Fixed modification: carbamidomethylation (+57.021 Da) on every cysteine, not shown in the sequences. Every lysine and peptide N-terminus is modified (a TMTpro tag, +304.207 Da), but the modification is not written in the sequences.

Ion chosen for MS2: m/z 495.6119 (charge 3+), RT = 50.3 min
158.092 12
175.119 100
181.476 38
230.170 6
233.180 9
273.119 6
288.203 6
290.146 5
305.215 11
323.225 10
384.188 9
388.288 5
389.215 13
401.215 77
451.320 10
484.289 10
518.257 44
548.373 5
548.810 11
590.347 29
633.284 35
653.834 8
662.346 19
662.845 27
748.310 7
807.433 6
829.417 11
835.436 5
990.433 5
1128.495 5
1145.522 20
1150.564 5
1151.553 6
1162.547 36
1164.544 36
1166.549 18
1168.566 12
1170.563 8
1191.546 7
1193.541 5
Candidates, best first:
- KDDEVDR, very high, 99%
PTMs: only the fixed ones; Calculated mass: 1483.8128 Da; Bond coverage: 6 of 6; Residues whose order the peaks leave open: none
Interpreted peaks:
175.119	y1
290.146	y2
389.215	y3
518.257	y4
633.284	y5
748.310	y6
484.289	b3^2
548.810	b4^2
158.092	y1-17
273.119	y2-17
305.215	whole tag

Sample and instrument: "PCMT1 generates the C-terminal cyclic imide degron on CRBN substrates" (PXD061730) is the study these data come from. The study covers Homo sapiens and Mus musculus. Sample details: run type: fraction series; material: hippocampus; tmt channels: wild type and Crbn knockout mice (4 each); fraction: 7. Enzyme: trypsin. The spectra come from Orbitrap Eclipse, and fragmentation was by HCD.